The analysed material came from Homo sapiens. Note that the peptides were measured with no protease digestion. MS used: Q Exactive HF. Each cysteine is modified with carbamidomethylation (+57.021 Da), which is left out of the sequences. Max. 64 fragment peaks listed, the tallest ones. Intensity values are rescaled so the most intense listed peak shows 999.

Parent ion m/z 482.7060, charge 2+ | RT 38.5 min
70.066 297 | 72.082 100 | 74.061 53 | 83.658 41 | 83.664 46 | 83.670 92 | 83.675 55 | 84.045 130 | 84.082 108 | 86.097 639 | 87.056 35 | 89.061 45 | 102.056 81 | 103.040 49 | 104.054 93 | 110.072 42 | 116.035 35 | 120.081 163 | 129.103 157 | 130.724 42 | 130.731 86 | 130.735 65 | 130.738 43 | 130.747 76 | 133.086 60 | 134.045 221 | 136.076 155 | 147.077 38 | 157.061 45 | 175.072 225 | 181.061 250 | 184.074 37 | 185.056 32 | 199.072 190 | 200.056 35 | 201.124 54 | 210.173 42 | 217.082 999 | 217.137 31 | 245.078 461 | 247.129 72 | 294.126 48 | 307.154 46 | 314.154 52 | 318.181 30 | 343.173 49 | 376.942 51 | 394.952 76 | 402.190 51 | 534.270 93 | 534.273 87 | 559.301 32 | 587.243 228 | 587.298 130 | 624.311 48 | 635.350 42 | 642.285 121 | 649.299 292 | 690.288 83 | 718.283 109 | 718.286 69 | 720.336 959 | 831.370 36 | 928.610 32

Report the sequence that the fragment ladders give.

The precursor, m/z 482.7060 with charge state 2+, has neutral mass 963.397 Da.

Reading from the C-terminal end, the y series starts at water plus a proton (19.018):
y1 134.045: +115.027 = D
y2 247.129: +113.084 = L/I
y4 534.270: +287.141 = a gap that could be M + R, or T + W
y5 649.299: +115.029 = D
y6 720.336: +71.037 = A
Spacing between the final y ion and MH+: 244.07 = a gap that could be D + E, or M(+15.99) + P

b ions in order from the N-terminus, measured from a proton (1.007):
b2 245.078: +244.071 = a gap that could be D + E, or M(+15.99) + P
b? 587.243: +342.165 = a gap that could be R + W
b? 718.283: +131.040 = M
b? 831.370: +113.087 = L/I
Step from the final b ion to the whole peptide (MH+ - H2O): 115.02 = D

b 587.243 plus y 534.270 differs from the neutral mass plus two protons by 156.10 = R

That gives [244.071]ADRMLD; these steps do not settle the rest. I and L are not distinguished.

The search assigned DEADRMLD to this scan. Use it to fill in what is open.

DE accounts for the 244.071 gap (calc. 244.070).
Its calculated mass is 963.397 Da, and the precursor gives 963.397.

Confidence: 90%
Not ruled out: DEADRMID (5%)
Labelled peaks (best match):
* 84.05 = E-H2O immonium
* 86.10 = L/I immonium
* 102.06 = E immonium
* 104.05 = M immonium
* 116.04 = y1-H2O+
* 134.05 = y1+
* 217.08 = a2+
* 245.08 = b2+
* 247.13 = y2+
* 294.13 = b5++
* 343.17 = int ADR
* 534.27 = y4+
* 587.24 = b5+
* 649.30 = y5+
* 690.29 = a6+
* 718.28 = b6+
* 720.34 = y6+
* 831.37 = b7+